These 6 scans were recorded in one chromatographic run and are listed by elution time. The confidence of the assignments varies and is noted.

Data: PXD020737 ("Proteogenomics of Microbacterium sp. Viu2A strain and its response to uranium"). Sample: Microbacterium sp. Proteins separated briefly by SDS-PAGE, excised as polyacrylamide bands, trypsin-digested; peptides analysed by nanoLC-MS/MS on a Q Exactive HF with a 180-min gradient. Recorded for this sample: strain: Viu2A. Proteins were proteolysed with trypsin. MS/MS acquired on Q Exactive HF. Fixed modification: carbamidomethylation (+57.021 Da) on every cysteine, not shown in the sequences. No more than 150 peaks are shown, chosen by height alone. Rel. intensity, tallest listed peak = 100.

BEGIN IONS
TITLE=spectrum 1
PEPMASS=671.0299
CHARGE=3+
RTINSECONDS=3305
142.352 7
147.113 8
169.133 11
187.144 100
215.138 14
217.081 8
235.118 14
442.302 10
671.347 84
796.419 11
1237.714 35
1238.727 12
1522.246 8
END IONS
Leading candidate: TITDASGQPVLDDAGKPVVK
Chance of being right: 0.60
Not ruled out: something else 0.40
Peaks accounted for: y1 = 147.113 | a2 = 187.144 | b2 = 215.138 | TD internal = 217.081 | y4 = 442.302 | y12 = 1237.714 | y12 13C = 1238.727

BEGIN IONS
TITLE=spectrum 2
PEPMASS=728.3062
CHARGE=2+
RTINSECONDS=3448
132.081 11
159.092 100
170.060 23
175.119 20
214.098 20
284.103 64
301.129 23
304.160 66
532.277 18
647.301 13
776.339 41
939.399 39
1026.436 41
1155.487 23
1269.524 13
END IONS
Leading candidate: WNESYEDIDER
Chance of being right: 0.99
Not ruled out: none found
Cleavages seen: 9 of 10 | Residues whose order the peaks leave open: I8-D9
Peaks accounted for: imm(W) = 159.092 | y1 = 175.119 | b2-NH3 = 284.103 | b2 = 301.129 | y2 = 304.160 | y4 = 532.277 | y5 = 647.301 | y6 = 776.339 | y7 = 939.399 | y8 = 1026.436 | y9 = 1155.487 | y10 = 1269.524

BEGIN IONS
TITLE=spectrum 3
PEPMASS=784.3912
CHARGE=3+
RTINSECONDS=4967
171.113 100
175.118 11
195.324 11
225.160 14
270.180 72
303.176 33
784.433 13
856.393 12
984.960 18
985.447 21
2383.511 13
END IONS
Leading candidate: VAVLGAEPWSNEMRHELEQR
Chance of being right: 0.90
Not ruled out: none found
Cleavages seen: 6 of 19 | Residues whose order the peaks leave open: V1-A2, G5-E7, P8-E18
Peaks accounted for: b2 = 171.113 | y1 = 175.118 | b3 = 270.180 | y2 = 303.176 | y13²⁺ = 856.393 | y16²⁺ = 984.960

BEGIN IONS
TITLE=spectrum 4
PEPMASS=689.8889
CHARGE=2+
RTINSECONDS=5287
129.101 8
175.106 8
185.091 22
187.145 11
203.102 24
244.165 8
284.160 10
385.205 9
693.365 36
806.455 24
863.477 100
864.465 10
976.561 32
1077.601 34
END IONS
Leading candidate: TTVTLGLASAAFAR
Chance of being right: 0.90
Not ruled out: none found
Cleavages seen: 6 of 13 | Residues whose order the peaks leave open: A8-R14
Peaks accounted for: a2 = 175.106 | b2-H2O = 185.091 | b2 = 203.102 | b3-H2O = 284.160 | b4-H2O = 385.205 | y7 = 693.365 | y8 = 806.455 | y9 = 863.477 | y10 = 976.561 | y11 = 1077.601

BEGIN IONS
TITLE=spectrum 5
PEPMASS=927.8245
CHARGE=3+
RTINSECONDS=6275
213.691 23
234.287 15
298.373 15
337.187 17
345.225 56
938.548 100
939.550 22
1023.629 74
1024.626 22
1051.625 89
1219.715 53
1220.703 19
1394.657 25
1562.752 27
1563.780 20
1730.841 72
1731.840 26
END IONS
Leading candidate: RVVIAAAEAGIPAPAFSSSLSYYDGIR
Chance of being right: 0.60
Not ruled out: something else 0.40
Peaks accounted for: PAPA internal = 337.187 | y3 = 345.225 | b10 = 938.548 | b10 13C = 939.550 | a11 = 1023.629 | a11 13C = 1024.626 | b11 = 1051.625 | b13 = 1219.715 | y12 = 1394.657 | y14 = 1562.752 | y16 = 1730.841 | y16 13C = 1731.840

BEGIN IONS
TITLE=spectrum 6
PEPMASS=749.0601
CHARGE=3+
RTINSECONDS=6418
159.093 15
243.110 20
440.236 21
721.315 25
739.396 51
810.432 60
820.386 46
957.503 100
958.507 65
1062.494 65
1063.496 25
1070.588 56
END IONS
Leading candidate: TRNYDAVGGQLLFAWLHQR
Chance of being right: 0.90
Not ruled out: none found
Cleavages seen: 8 of 18 | Residues whose order the peaks leave open: T1-A6, G8-Q10, W15-L16, H17-R19
Peaks accounted for: imm(W) = 159.093 | GGQ internal = 243.110 | y3 = 440.236 | b6 = 721.315 | y5 = 739.396 | y6 = 810.432 | b7 = 820.386 | y7 = 957.503 | y7 13C = 958.507 | b10 = 1062.494 | b10 13C = 1063.496 | y8 = 1070.588